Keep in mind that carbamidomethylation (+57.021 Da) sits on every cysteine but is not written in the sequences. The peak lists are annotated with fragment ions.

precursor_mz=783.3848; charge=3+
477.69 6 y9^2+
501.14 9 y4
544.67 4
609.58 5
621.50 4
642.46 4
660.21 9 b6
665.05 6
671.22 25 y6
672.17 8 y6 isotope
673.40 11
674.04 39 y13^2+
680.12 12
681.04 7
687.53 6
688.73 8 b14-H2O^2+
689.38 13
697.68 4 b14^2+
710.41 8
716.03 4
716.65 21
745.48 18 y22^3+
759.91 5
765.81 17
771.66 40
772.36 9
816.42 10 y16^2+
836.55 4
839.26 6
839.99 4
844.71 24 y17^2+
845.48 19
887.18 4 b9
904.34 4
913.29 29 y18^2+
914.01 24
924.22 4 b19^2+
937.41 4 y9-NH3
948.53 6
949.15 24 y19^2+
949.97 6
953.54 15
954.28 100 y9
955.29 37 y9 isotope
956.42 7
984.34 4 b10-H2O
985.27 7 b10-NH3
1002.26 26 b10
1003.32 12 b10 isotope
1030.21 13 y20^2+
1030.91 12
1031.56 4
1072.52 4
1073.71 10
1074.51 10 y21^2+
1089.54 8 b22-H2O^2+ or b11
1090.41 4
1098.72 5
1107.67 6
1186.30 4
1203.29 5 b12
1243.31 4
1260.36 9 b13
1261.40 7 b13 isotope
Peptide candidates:
  NSSYAHGGLDSNGK[Label:13C(6)]PADAVYGQK[Label:13C(6)] (confident, 99%)
Mods: a heavy SILAC label on K14 and a heavy SILAC label on K23
Precursor mass error: +4.0 ppm
Explained intensity: 59%
Cleavages seen: 14 of 22
Protein match: Ras GTPase-activating protein-binding protein 1 (G3bp1, P97855)
Location: 37-59
Organism: Mus musculus
Measured neutral mass: 2347.133 Da

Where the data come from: The sample material stems from Mus musculus. Experimental condition: strain: TtT/GF; material: cultured cells; silac mix: vehicle (light) and SB431542 TGFβ receptor I inhibitor (heavy); fraction: fraction 13. Cleaved with trypsin. Instrument for these spectra: LTQ Orbitrap. MS2 resolution: low (0.5 m/z tolerance).